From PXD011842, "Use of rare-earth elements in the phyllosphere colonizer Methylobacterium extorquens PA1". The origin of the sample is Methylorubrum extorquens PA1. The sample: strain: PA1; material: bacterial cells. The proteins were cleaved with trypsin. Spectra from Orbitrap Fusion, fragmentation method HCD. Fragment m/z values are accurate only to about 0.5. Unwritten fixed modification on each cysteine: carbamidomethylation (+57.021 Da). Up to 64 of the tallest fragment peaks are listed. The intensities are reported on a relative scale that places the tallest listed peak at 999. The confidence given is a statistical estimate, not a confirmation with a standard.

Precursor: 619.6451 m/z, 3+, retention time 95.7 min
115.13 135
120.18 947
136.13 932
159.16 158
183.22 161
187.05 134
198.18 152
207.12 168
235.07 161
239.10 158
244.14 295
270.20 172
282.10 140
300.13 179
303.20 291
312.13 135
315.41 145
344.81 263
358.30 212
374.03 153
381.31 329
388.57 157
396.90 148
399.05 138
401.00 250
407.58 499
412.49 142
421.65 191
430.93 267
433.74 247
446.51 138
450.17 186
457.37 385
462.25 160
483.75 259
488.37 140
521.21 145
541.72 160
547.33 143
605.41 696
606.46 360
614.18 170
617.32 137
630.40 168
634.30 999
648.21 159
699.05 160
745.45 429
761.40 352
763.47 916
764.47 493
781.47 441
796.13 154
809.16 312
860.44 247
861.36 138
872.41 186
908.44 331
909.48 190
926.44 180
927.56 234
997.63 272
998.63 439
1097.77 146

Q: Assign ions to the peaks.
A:
y5 605.41
y5++ 303.20
y7 763.47
y8 926.44
y9 997.63
b2 244.14
b4 462.25
b6 648.21
b7 761.40
b8 860.44
b8++ 430.93
y7-H2O 745.45
b9-H2O++ 457.37
imm. F 120.18
imm. Y 136.13
y5 isotope 606.46
y7 isotope 764.47
b8 isotope 861.36

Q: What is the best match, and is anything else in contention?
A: {"QDFADALVAYGTPYLGR": "99%"}

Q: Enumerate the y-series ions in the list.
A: y5, y7, y8 and y9.

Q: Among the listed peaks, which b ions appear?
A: b2, b4, b6, b7 and b8.

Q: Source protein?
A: Inositol-1-monophosphatase (KEC54_03320, A0AAX3WGP6), residues 148 to 164; number of other genes with the same peptide: 2.

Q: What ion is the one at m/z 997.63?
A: Identity of m/z 997.63: y9 - the last 9 residues (AYGTPYLGR), charge 1+.